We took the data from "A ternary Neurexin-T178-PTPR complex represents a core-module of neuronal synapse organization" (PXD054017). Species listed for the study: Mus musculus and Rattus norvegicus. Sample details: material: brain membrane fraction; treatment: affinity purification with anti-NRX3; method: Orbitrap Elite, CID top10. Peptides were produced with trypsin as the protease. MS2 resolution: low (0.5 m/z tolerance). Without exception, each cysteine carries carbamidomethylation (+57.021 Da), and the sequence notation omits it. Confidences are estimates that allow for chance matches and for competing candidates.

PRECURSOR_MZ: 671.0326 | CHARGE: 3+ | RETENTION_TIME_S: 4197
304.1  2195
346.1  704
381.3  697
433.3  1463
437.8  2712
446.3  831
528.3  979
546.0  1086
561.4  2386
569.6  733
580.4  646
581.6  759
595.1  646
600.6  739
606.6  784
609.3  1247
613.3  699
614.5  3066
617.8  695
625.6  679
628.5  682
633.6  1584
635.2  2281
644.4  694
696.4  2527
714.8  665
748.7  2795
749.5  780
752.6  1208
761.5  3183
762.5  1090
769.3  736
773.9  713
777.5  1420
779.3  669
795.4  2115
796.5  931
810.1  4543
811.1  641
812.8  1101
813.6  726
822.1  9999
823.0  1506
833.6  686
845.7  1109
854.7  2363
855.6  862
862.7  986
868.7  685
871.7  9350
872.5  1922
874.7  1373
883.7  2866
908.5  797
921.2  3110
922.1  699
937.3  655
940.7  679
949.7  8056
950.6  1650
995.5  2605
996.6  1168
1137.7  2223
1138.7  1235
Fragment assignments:
304.1,y2
381.3,y6^2
433.3,y3
437.8,y7^2
561.4,y4
569.6,b11^2
606.6,y10^2
613.3,b6-NH3
614.5,y16^3
633.6,y17^3
635.2,y11^2
748.7,y13^2
761.5,y6
762.5,y6 isotope
822.1,y14^2
845.7,b16-H2O^2
854.7,b16^2
862.7,y15-H2O^2
871.7,y15^2
874.7,y7
921.2,y16^2
940.7,y17-H2O^2
949.7,y17^2
1137.7,b11
1138.7,b11 isotope
Top candidate: IGVVFNIGTVDISIKEER with a sodium ion in place of a proton (+21.982 Da) (unlocalised)
Estimated confidence: 90%
Measured neutral mass: 2010.076 Da